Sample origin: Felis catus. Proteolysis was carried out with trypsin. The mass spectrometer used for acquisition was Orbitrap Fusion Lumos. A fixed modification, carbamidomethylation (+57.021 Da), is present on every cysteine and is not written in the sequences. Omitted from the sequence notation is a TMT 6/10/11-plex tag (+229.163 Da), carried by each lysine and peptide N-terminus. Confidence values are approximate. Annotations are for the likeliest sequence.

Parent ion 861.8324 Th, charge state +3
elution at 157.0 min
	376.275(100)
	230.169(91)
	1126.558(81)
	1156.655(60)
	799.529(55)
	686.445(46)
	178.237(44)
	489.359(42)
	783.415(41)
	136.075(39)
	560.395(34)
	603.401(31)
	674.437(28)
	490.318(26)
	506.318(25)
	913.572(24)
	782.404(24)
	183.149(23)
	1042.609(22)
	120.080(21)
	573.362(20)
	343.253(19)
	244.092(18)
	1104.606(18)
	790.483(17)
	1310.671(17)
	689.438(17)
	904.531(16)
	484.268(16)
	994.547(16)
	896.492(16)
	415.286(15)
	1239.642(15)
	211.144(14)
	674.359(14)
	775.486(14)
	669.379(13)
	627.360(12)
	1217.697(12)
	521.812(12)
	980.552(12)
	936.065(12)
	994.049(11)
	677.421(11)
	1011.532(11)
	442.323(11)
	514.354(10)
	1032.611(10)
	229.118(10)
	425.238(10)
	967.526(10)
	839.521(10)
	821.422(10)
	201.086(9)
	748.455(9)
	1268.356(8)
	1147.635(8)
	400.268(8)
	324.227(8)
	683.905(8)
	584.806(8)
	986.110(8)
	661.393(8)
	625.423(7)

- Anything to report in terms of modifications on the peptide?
  None to report.

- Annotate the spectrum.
  376.28 is y1 +K, 490.32 is y2 +N, 603.40 is y3 +L, 674.44 is y4 +A, 775.49 is y5 +T, 904.53 is y6 +E, 1104.61 is y8 +AE, 1217.70 is y9 +L, 343.25 is b1 +I, 442.32 is b2 +V, 573.36 is b3 +M, 686.45 is b4 +L, 799.53 is b5 +I, 913.57 is b6 +N, 1042.61 is b7 +E, 1156.66 is b8 +N, 324.23 is internal PLL, 230.17 is intact tag

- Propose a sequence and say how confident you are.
  IVMLINENPLLAEETALNK
Est. probability: 0.99

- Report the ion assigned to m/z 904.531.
  m/z 904.531 is due to y6, that is, the last 6 residues (ETALNK), charge 1+.